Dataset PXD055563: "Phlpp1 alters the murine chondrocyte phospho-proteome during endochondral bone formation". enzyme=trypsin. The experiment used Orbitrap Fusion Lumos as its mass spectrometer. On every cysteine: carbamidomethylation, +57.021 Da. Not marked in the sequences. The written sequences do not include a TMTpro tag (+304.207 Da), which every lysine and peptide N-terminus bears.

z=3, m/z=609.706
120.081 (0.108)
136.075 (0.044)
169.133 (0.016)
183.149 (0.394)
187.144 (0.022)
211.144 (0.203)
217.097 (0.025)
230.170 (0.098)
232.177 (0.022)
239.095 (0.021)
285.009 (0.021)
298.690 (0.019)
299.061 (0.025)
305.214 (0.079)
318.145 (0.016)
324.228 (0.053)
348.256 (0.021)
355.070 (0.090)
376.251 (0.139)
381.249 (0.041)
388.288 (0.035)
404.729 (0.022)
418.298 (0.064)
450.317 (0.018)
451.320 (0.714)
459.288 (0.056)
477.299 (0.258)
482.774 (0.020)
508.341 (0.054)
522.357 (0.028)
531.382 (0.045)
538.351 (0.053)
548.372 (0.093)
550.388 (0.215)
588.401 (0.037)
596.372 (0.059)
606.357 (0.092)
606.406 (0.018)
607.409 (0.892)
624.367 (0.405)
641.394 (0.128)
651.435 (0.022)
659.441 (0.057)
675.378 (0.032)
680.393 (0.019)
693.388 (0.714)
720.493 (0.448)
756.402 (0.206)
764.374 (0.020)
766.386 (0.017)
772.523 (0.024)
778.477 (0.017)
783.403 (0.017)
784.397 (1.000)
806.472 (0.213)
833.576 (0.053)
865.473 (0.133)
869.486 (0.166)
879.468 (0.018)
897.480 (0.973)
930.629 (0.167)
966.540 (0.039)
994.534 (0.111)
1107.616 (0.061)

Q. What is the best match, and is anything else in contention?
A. ATFCLPILGVK (very strong)

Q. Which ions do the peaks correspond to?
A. 120.08 (immonium F); 183.15 (internal LP-CO); 211.14 (internal LP); 305.21 (intact tag); 324.23 (internal LPI); 348.26 (a1); 376.25 (b1); 381.25 (internal PILG); 451.32 (y1); 459.29 (b2-H2O); 477.30 (b2); 522.36 (y7^2); 550.39 (y2); 596.37 (a3); 606.36 (b3-H2O); 607.41 (y3); 624.37 (b3); 720.49 (y4); 756.40 (a4); 766.39 (b4-H2O); 784.40 (b4); 833.58 (y5); 869.49 (a5); 879.47 (b5-H2O); 897.48 (b5); 930.63 (y6); 966.54 (a6); 994.53 (b6); 1107.62 (b7)

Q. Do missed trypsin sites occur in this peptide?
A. Count: 0.

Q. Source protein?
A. Ribosome biogenesis protein NSA2 homolog (Nsa2, Q9CR47), residues 190 to 200.

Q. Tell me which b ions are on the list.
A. b1, b2, b3, b4, b5, b6 and b7.

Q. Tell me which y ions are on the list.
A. y1, y2, y3, y4, y5, y6 and y7.